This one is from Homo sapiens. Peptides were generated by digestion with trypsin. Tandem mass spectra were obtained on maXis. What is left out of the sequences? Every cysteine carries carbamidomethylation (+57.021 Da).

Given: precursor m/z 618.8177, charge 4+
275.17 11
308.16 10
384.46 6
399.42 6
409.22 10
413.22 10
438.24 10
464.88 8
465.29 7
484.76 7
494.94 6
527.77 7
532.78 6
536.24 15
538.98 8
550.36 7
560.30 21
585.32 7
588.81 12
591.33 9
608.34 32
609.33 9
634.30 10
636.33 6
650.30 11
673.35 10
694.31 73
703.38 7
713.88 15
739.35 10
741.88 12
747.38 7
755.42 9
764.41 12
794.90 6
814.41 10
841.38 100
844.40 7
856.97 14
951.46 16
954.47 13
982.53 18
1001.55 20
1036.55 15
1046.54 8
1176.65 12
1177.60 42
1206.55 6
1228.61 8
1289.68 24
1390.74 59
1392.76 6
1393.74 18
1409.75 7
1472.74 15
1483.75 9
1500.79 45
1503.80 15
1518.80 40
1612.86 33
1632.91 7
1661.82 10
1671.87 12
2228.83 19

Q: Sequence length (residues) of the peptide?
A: Peptide length = 21 residues.

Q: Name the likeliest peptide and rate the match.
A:
1. YRTDTGFLQTLGHNLFGIYQK [fairly high]

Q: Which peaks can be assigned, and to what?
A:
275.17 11 y2
308.16 10 unassigned
384.46 6 unassigned
399.42 6 unassigned
409.22 10 internal TLGH
413.22 10 unassigned
438.24 10 unassigned
464.88 8 unassigned
465.29 7 unassigned
484.76 7 unassigned
494.94 6 unassigned
527.77 7 unassigned
532.78 6 unassigned
536.24 15 b4
538.98 8 unassigned
550.36 7 unassigned
560.30 21 y9++
585.32 7 unassigned
588.81 12 y10++
591.33 9 unassigned
608.34 32 y5
609.33 9 unassigned
634.30 10 unassigned
636.33 6 unassigned
650.30 11 unassigned
673.35 10 unassigned
694.31 73 b6
703.38 7 unassigned
713.88 15 unassigned
739.35 10 unassigned
741.88 12 unassigned
747.38 7 unassigned
755.42 9 unassigned
764.41 12 unassigned
794.90 6 unassigned
814.41 10 unassigned
841.38 100 b7
844.40 7 unassigned
856.97 14 unassigned
951.46 16 unassigned
954.47 13 b8
982.53 18 y8
1001.55 20 unassigned
1036.55 15 unassigned
1046.54 8 unassigned
1176.65 12 unassigned
1177.60 42 unassigned
1206.55 6 unassigned
1228.61 8 unassigned
1289.68 24 y11
1390.74 59 y12
1392.76 6 unassigned
1393.74 18 unassigned
1409.75 7 unassigned
1472.74 15 b13-H2O
1483.75 9 unassigned
1500.79 45 y13-H2O
1503.80 15 unassigned
1518.80 40 y13
1612.86 33 unassigned
1632.91 7 unassigned
1661.82 10 unassigned
1671.87 12 unassigned
2228.83 19 unassigned

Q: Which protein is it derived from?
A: Intelectin-1 (ITLN1, Q8WWA0), residues 169 to 189.

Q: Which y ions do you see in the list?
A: y2, y5, y8, y9, y10, y11, y12 and y13.

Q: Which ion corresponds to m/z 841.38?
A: The ion observed at m/z 841.38 is b7. It represents the first 7 residues (YRTDTGF), charge 1+.

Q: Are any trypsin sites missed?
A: The missed-cleavage count is 1, with no cut after R2.